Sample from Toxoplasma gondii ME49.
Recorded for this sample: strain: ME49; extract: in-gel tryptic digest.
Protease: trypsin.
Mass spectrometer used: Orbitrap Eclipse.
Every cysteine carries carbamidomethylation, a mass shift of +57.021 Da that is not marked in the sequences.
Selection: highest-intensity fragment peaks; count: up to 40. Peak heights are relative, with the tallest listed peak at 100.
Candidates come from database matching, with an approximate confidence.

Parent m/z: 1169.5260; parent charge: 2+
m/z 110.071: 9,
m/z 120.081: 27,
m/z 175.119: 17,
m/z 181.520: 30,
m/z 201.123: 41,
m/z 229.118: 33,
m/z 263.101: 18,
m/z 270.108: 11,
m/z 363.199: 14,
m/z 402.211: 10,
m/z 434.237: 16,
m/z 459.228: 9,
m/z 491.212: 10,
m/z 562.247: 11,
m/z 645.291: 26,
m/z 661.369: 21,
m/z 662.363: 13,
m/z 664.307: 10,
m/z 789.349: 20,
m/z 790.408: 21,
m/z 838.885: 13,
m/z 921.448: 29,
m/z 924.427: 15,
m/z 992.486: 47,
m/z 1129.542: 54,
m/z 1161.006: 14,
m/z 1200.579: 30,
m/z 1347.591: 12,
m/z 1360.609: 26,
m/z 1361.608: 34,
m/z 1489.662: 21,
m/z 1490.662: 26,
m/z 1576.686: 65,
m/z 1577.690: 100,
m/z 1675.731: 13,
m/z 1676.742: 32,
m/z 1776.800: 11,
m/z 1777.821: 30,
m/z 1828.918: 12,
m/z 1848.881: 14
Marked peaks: 175.119 (y1 +R), 363.199 (y3 +ST), 434.237 (y4 +A), 661.369 (y6 +QV), 790.408 (y7 +E), 921.448 (y8 +M), 992.486 (y9 +A), 1129.542 (y10 +H), 1200.579 (y11 +A), 1360.609 (y12 +C), 1489.662 (y13 +E), 1576.686 (y14 +S), 1776.800 (y16 +TV), 924.427 (y17++ +A), 229.118 (b2 +DL), 491.212 (b4 +FD), 562.247 (b5 +A), 645.291 (b6-H2O), 201.123 (a2), 1161.006 (parent-NH3++), 263.101 (internal-FD), 110.071 (imm H), 120.081 (imm F), 1361.608 (y12 isotope), 1490.662 (y13 isotope), 1577.690 (y14 isotope)
Candidate sequences:
  DLFDATVSECAHAMEQVASTR [99%]
Modifications: only the fixed ones | Calculated mass: 2337.0365 Da | Precursor error: +0.4 ppm | Explained intensity: 76% | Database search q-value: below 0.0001 | Source protein: Anonymous antigen-1, putative (TGME49_312630, S8ERI9) | Taxon: Toxoplasma gondii | Measured neutral mass: 2337.037 Da | Order not shown by the fragments: D1-L2, F3-D4, T6-V7, Q16-V17, S19-T20